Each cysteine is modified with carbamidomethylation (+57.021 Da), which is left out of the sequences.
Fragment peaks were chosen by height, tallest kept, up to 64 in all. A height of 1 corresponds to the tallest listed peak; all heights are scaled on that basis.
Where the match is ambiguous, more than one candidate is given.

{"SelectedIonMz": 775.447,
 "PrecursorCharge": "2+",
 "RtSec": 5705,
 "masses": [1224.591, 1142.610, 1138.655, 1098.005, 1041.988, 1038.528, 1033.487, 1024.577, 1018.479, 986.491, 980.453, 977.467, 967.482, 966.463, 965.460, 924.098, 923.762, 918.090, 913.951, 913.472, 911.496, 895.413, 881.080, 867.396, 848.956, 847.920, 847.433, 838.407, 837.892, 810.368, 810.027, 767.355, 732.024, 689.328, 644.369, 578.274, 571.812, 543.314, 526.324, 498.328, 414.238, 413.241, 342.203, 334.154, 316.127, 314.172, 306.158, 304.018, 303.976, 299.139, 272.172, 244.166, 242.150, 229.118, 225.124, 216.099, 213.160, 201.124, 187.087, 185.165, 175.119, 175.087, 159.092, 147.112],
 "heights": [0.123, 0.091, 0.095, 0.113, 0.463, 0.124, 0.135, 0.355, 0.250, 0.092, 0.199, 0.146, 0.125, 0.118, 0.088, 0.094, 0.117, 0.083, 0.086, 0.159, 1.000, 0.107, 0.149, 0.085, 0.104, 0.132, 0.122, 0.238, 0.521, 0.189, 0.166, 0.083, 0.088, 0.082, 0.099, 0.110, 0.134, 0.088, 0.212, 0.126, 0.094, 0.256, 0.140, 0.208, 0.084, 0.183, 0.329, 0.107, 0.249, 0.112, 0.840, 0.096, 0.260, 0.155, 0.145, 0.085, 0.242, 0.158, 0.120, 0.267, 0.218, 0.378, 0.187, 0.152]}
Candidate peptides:
- VLEAILPLVQSDPR, high, 90%
Modifications: none; Chemical formula: C70H120N18O21; Calculated mass: 1548.8875 Da; Matched intensity: 32%; Measured neutral mass: 1548.879 Da
Peak assignments:
  175.119 y1
  185.165 a2
  213.160 b2
  272.172 y2
  314.172 internal LEA
  342.203 b3
  413.241 b4
  498.328 a5
  526.324 b5
  911.496 y8
  1024.577 y9

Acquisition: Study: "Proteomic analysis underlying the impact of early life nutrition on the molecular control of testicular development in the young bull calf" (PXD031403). The sample derives from Bos taurus. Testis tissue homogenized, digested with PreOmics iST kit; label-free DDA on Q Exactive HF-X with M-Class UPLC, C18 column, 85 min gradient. The sample: material: testes parenchyma. Enzyme used for proteolysis: trypsin. MS2 fragmentation method: HCD.